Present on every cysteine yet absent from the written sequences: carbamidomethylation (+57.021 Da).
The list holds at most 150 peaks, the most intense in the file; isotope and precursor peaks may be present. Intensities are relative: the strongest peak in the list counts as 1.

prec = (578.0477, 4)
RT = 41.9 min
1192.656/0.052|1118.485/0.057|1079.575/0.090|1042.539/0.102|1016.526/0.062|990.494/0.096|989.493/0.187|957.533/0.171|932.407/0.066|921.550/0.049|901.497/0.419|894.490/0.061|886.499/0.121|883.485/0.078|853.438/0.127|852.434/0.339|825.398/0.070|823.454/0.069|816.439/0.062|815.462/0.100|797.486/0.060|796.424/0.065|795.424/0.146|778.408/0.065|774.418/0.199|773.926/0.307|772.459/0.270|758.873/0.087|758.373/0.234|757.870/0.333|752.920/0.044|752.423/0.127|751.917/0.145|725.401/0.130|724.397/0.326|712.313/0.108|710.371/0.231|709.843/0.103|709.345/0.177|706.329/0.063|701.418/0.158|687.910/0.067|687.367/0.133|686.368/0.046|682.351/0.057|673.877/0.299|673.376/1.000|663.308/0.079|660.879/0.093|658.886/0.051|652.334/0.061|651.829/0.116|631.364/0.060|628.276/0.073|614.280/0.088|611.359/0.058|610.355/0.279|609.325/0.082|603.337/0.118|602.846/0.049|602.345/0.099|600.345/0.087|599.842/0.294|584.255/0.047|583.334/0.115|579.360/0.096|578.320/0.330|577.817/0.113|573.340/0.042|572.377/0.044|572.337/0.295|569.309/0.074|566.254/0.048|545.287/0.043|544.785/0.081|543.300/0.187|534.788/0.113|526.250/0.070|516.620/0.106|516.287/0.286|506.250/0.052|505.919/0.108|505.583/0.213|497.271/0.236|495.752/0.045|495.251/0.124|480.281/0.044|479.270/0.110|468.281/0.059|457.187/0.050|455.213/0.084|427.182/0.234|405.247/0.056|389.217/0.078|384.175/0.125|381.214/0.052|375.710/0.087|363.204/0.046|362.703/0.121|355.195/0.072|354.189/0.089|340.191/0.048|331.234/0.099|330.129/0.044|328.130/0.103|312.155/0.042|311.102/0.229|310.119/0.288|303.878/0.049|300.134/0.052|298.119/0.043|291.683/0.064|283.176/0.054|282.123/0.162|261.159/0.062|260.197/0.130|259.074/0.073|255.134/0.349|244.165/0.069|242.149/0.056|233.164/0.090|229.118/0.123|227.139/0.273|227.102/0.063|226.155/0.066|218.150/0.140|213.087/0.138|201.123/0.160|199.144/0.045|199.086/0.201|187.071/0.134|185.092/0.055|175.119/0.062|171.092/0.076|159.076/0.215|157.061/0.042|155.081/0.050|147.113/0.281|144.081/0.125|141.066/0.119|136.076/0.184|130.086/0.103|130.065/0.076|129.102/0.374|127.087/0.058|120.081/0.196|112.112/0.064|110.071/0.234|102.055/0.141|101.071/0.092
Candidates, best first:
1) GPKVDINAPDVDVHGPDWHLK (confident, 99%)
Formula: C104H157N29O31; Theoretical neutral mass: 2308.1600 Da; Order not fixed by the main ion series: G1-P2, V4-D5, A8-P9, V11-D12, G15-D17, W18-H19
Peak identities: 147.11 y1+; 260.20 y2+; 583.33 y4+; 852.43 y7+; 989.49 y8+; 495.25 y8++; 544.79 y9++; 651.83 y11++; 709.35 y12++; 155.08 b2+; 283.18 b3+; 497.27 b5+; 610.36 b6+; 724.40 b7+; 362.70 b7++; 129.10 y1-H2O+; 130.09 y1-NH3+; 354.19 b7-NH3++; 778.41 b8-NH3+; 389.22 b8-H2O++; 127.09 a2+; 312.16 internal-PDV; 330.13 internal-DVD; 427.18 internal-PDVD; 526.25 internal-PDVDV; 663.31 internal-PDVDVH; 110.07 immonium H; 363.20 b7++ isotope; 495.75 y8++ isotope; 545.29 y9++ isotope; 611.36 b6+ isotope; 652.33 y11++ isotope; 709.84 y12++ isotope; 725.40 b7+ isotope; 853.44 y7+ isotope; 990.49 y8+ isotope

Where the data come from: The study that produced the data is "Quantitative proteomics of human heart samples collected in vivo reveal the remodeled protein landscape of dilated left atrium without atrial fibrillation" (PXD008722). The sample was sourced from Homo sapiens. Experimental condition: material: right atrium biopsy; clinical group: mitral valve regurgitation; fraction: 1. Proteolysis: trypsin. The peptide ions were fragmented by HCD; the mass spectrometer was Q Exactive.